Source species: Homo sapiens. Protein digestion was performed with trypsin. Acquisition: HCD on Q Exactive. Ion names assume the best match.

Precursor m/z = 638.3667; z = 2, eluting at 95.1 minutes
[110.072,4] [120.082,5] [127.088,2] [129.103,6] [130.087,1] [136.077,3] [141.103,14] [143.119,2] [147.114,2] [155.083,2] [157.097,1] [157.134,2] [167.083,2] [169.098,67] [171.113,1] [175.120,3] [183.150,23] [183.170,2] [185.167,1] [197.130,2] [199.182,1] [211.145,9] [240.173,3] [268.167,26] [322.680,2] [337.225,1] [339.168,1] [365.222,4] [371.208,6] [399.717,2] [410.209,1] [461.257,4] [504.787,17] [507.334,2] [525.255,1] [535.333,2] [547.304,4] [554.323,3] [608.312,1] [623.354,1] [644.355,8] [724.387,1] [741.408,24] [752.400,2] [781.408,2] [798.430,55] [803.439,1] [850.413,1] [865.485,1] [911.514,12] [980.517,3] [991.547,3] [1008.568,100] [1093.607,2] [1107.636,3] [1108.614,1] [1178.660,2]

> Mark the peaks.
F immonium 120.08
internal GP-CO 127.09
a2 141.10
internal AV-CO 143.12
internal GP 155.08
b2 169.10
internal AV 171.11
y1 175.12
internal PI-CO 183.15
internal VP 197.13
internal PI 211.15
a3 240.17
b3 268.17
y6 2+ 322.68
a4 337.23
b4 365.22
y7 2+ 371.21
y8 2+ 399.72
y10 2+ 504.79
a6 507.33
b6 535.33
y5 547.30
y11 2+ 554.32
y6 644.36
y7-NH3 724.39
y7 741.41
y8-NH3 781.41
y8 798.43
y9 911.51
y10-NH3 991.55
y10 1008.57
y11 1107.64

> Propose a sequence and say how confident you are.
1. PAVPIGPPPAGFR (0.99)